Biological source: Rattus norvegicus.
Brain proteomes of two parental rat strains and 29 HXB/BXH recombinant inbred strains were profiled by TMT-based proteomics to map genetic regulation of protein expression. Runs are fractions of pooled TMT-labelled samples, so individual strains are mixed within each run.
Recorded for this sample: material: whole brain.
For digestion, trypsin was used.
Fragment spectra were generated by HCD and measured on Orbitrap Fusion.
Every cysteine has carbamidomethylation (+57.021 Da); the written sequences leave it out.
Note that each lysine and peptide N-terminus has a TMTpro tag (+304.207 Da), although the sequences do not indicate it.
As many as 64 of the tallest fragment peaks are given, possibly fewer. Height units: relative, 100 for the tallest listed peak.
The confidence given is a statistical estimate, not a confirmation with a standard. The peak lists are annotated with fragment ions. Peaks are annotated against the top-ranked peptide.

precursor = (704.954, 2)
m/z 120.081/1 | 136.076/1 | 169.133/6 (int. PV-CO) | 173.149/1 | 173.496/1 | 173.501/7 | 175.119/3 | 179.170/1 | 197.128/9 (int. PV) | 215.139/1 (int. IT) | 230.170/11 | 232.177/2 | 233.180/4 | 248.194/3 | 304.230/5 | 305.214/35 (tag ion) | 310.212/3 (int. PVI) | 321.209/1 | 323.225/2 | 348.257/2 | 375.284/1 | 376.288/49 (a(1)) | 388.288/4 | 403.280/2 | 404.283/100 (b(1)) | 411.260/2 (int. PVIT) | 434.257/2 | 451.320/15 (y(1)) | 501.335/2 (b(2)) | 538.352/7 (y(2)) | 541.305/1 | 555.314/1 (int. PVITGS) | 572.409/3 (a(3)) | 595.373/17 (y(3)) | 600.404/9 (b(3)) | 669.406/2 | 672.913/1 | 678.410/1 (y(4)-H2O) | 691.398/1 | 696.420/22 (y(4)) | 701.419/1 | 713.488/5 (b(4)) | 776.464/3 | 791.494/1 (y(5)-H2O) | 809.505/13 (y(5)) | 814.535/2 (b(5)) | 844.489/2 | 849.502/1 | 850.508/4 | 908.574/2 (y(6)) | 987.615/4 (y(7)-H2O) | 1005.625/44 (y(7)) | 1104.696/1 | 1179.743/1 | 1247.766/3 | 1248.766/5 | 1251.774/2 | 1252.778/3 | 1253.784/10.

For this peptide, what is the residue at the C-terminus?
The residue is lysine (K).

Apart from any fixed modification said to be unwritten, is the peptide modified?
None.

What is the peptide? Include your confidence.
VPVITGSK (0.99)

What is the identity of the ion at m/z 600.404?
m/z 600.404, ion b(3), the first 3 residues (VPV), charge 1+.

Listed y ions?
y1, y2, y3, y4, y5, y6 and y7.

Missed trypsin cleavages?
None present.